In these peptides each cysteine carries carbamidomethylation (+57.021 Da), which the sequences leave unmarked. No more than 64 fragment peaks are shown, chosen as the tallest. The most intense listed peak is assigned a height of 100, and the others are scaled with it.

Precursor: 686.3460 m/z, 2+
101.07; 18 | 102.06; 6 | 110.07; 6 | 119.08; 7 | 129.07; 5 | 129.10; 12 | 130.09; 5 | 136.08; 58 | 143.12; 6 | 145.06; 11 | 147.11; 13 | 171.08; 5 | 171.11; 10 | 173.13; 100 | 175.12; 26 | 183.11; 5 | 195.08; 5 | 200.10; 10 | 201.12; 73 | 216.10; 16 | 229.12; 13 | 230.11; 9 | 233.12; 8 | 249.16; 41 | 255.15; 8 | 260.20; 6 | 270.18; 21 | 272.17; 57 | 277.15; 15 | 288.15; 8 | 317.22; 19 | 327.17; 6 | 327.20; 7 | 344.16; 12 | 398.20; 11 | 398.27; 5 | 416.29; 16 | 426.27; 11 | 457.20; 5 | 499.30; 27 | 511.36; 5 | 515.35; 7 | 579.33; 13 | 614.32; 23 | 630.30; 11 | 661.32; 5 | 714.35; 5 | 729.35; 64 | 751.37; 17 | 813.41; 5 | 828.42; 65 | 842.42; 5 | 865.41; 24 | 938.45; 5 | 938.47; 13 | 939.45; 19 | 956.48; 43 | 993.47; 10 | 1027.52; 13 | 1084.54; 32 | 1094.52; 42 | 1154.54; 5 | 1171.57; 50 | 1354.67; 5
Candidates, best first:
#1 SLSGAQVDDNIPR (0.99)
Calculated monoisotopic mass: 1370.6790 Da
Precursor mass error: -1.1 ppm
Matched intensity: 61%
Bonds covered: 10 of 12
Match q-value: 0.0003
Protein: Dihydropyrimidinase-related protein 2b isoform X1 (dpysl2b, A0AC58GKC7)
Protein positions: 611-623
Assignments:
  175.12 y1
  272.17 y2
  499.30 y4
  614.32 y5
  729.35 y6
  828.42 y7
  956.48 y8
  1027.52 y9
  1084.54 y10
  1171.57 y11
  201.12 b2
  288.15 b3
  255.15 y2-NH3
  938.47 y8-H2O
  939.45 y8-NH3
  1154.54 y11-NH3
  183.11 b2-H2O
  327.17 b4-H2O
  398.20 b5-H2O
  173.13 a2
  129.07 int(GA)
  145.06 int(SG)
  200.10 int(AQ)
  216.10 int(SGA)
  344.16 int(SGAQ)
  101.07 immonium Q

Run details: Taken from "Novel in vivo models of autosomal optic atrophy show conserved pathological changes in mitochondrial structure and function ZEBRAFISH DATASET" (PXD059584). The sample was sourced from Danio rerio. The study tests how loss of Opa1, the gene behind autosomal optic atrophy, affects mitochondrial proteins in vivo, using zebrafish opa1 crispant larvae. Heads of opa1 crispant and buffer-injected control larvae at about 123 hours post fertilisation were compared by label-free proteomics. The protein sample was treated with trypsin for digestion. Measured on Q Exactive. Multiply charged fragments may be listed at their singly charged m/z, since the data were charge-deconvoluted.